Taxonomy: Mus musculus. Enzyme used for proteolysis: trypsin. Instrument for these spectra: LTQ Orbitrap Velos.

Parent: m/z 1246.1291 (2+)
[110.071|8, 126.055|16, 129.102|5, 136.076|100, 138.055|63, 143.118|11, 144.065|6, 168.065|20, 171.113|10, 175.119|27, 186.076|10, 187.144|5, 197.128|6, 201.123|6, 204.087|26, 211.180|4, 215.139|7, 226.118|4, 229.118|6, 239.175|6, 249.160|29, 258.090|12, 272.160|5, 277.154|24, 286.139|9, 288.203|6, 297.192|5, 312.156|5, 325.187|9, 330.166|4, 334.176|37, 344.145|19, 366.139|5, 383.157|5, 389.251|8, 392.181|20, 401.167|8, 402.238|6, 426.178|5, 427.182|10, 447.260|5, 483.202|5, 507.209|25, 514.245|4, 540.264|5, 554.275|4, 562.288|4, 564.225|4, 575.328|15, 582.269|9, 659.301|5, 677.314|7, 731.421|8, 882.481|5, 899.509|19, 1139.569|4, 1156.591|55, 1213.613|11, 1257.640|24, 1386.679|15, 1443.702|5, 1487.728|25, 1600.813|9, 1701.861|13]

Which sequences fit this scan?
GIYLDDITLTETPC[Carbamidomethyl]PAGVWTIR
P(correct): 99%

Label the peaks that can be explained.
{"immonium Y": 136.08, "a2": 143.12, "b2": 171.11, "y1": 175.12, "internal IT-CO": 187.14, "internal IT-H2O": 197.13, "internal LD-CO": 201.12, "internal IT": 215.14, "internal PAG": 226.12, "internal LD": 229.12, "internal IY-CO": 249.16, "internal PC[Carbamidomethyl]": 258.09, "internal IY": 277.15, "y2": 288.20, "internal DIT-H2O": 312.16, "internal PAGV": 325.19, "internal DIT": 330.17, "b3": 334.18, "internal LDD": 344.15, "y3": 389.25, "internal YLD": 392.18, "internal PC[Carbamidomethyl]PA": 426.18, "b4": 447.26, "internal PC[Carbamidomethyl]PAG": 483.20, "internal YLDD": 507.21, "b5": 562.29, "y4": 575.33, "internal PC[Carbamidomethyl]PAGV": 582.27, "b6-H2O": 659.30, "b6": 677.31, "y6": 731.42, "y8-NH3": 882.48, "y8": 899.51, "y10-NH3": 1139.57, "y10": 1156.59, "y11": 1257.64, "y12": 1386.68, "y13": 1487.73, "y14": 1600.81, "y15": 1701.86}

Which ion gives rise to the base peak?
What appears at m/z 136.076 is immonium Y, namely the immonium ion of tyrosine.

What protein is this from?
Meprin A subunit alpha (Mep1a, P28825), residues 417 to 438.

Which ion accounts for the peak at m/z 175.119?
For m/z 175.119, the assignment is y1: the last residue (R), charge 1+.